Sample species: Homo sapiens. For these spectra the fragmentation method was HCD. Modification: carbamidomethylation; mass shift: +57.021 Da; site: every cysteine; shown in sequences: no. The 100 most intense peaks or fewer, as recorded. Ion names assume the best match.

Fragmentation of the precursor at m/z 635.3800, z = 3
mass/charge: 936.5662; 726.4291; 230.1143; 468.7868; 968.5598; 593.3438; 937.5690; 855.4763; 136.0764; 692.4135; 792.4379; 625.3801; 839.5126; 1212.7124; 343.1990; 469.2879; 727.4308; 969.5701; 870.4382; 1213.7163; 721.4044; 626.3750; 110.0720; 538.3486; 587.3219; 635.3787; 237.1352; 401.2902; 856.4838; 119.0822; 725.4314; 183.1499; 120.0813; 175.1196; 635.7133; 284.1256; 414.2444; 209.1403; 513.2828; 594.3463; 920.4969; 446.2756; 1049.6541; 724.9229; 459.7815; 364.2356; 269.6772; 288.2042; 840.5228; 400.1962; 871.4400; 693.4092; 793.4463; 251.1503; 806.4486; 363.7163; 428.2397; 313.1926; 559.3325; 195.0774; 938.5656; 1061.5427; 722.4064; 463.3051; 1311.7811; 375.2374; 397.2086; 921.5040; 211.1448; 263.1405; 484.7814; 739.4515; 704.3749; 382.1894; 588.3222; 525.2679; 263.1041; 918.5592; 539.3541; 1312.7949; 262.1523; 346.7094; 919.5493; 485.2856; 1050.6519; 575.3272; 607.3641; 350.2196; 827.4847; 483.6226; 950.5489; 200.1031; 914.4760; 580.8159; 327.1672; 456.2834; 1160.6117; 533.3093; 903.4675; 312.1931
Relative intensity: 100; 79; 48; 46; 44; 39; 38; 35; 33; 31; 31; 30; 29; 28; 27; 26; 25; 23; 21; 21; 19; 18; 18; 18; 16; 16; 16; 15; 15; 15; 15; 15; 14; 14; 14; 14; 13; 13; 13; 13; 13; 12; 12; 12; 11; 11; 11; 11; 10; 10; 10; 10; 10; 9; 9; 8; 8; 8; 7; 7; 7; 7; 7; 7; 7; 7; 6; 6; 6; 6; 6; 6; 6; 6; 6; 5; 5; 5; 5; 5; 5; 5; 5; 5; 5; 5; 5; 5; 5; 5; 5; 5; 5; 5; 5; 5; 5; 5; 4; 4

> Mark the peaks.
175.1196 → y_1 +R
288.2042 → y_2 +L
401.2902 → y_3 +I
538.3486 → y_4 +H
269.6772 → y_4++
625.3801 → y_5 +S
313.1926 → y_5++
726.4291 → y_6 +T
363.7163 → y_6++
839.5126 → y_7 +L
936.5662 → y_8 +P
468.7868 → y_8++
1049.6541 → y_9 +L
1212.7124 → y_10 +Y
1311.7811 → y_11 +V
724.9229 → y_12++ +H
230.1143 → b_2 +TQ
343.1990 → b_3 +L
456.2834 → b_4 +I
593.3438 → b_5 +H
692.4135 → b_6 +V
346.7094 → b_6++
855.4763 → b_7 +Y
428.2397 → b_7++
968.5598 → b_8 +L
484.7814 → b_8++
533.3093 → b_9++ +P
607.3641 → y_5-H2O
918.5592 → y_8-H2O
459.7815 → y_8-H2O++
575.3272 → b_5-H2O
950.5489 → b_8-H2O
827.4847 → a_7
635.3787 → precursor+++
183.1499 → int(LP-CO)
209.1403 → int(HV-CO)
211.1448 → int(LP)
237.1352 → int(HV)
251.1503 → int(IH)
263.1405 → int(VY)
312.1931 → int(PLT)
350.2196 → int(IHV)
364.2356 → int(LIH)
400.1962 → int(HVY)
463.3051 → int(LIHV)
513.2828 → int(IHVY)
110.0720 → imm H
136.0764 → imm Y
469.2879 → y_8++ iso1
485.2856 → b_8++ iso1
539.3541 → y_4 iso1
594.3463 → b_5 iso1
635.7133 → precursor+++ iso1
727.4308 → y_6 iso1
840.5228 → y_7 iso1
856.4838 → b_7 iso1
937.5690 → y_8 iso1
938.5656 → y_8 iso2
969.5701 → b_8 iso1
1050.6519 → y_9 iso1
1213.7163 → y_10 iso1
1312.7949 → y_11 iso1

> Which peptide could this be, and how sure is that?
#1 TQLIHVYLPLTSHILR	confident, 99%

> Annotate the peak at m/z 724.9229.
The ion observed at m/z 724.9229 is y_12++. It represents the last 12 residues (HVYLPLTSHILR), charge 2+.

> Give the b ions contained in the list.
b2, b3, b4, b5, b6, b7, b8 and b9.

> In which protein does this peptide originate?
Sorting nexin-8 (SNX8, Q9Y5X2), residues 401 to 416.

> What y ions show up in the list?
y1, y2, y3, y4, y5, y6, y7, y8, y9, y10, y11 and y12.